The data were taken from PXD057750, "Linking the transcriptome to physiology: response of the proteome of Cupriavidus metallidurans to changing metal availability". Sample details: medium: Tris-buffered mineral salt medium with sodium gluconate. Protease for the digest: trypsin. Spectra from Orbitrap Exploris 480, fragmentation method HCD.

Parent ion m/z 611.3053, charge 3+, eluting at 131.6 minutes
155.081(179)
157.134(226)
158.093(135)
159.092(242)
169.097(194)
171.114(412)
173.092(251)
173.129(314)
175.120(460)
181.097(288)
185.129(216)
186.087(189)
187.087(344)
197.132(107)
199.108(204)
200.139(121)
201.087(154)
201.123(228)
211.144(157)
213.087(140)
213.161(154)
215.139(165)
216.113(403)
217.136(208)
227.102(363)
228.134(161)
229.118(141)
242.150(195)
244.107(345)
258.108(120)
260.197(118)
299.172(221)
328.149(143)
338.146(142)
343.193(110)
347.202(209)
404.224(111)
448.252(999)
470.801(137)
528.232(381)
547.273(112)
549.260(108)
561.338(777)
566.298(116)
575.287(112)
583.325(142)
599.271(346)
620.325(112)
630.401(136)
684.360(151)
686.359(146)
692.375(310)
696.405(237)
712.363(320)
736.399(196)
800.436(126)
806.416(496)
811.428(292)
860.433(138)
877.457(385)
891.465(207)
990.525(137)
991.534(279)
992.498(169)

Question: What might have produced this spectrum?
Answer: GWPETEAALANMITATR
Probability: 99%

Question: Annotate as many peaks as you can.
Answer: 175.12: y1, 347.20: y3, 448.25: y4, 561.34: y5, 692.38: y6, 806.42: y7, 877.46: y8, 990.53: y9, 244.11: b2, 158.09: y1-NH3, 860.43: y8-NH3, 216.11: a2, 299.17: LAN internal, 328.15: PET internal, 528.23: PETEA internal, 599.27: PETEAA internal, 159.09: Imm-W

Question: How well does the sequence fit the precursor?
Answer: m/z (calc) = 611.3051; error = +0.3 ppm.